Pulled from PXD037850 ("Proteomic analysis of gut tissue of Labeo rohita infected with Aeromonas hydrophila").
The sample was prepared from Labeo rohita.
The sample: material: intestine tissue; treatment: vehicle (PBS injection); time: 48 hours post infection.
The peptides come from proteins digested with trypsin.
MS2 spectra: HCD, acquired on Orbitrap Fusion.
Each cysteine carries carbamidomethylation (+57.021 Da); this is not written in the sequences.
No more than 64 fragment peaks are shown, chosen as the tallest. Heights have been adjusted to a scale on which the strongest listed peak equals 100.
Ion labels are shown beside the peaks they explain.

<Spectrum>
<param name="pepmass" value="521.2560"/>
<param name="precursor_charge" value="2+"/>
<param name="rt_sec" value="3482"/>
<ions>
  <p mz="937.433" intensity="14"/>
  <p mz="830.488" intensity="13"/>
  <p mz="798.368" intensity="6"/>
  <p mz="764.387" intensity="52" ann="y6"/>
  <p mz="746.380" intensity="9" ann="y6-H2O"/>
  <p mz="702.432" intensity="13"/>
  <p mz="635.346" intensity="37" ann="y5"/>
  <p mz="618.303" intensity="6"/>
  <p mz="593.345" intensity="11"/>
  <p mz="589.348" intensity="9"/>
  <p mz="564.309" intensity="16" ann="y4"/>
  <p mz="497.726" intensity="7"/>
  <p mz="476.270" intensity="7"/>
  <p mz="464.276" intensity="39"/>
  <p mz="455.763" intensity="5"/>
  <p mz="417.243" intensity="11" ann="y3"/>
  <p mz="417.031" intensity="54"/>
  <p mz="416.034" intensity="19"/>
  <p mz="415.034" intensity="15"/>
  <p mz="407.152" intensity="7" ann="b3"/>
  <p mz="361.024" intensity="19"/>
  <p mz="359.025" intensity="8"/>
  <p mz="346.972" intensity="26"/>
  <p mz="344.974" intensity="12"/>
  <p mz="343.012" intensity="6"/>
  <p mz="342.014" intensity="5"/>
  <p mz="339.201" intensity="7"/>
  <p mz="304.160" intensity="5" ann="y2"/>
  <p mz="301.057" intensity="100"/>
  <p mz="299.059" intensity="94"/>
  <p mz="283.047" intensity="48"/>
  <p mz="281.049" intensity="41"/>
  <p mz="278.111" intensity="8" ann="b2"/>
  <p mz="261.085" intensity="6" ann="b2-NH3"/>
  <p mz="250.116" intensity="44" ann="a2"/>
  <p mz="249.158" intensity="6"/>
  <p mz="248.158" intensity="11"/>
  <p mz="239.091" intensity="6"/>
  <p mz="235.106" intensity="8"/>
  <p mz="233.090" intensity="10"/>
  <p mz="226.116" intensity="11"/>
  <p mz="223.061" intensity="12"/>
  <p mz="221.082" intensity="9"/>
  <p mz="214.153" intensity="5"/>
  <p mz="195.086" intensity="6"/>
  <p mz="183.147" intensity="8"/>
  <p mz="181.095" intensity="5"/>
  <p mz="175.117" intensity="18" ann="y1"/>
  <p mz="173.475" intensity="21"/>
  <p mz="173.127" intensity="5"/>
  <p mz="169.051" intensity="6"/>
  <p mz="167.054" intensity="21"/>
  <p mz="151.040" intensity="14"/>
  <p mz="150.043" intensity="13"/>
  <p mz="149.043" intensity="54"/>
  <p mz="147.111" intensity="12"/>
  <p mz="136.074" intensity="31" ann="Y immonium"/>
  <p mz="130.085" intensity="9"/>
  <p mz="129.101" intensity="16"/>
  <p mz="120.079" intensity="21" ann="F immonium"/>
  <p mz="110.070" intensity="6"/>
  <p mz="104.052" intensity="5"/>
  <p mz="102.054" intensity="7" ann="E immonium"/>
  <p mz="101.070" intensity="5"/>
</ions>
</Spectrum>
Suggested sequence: NYEAFLER
Estimated confidence: high
PTMs: none
Molecular formula: C47H68N12O15
Theoretical neutral mass: 1040.4927 Da
Bond coverage: 6 of 7
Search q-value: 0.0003
Order taken from the database: N1-Y2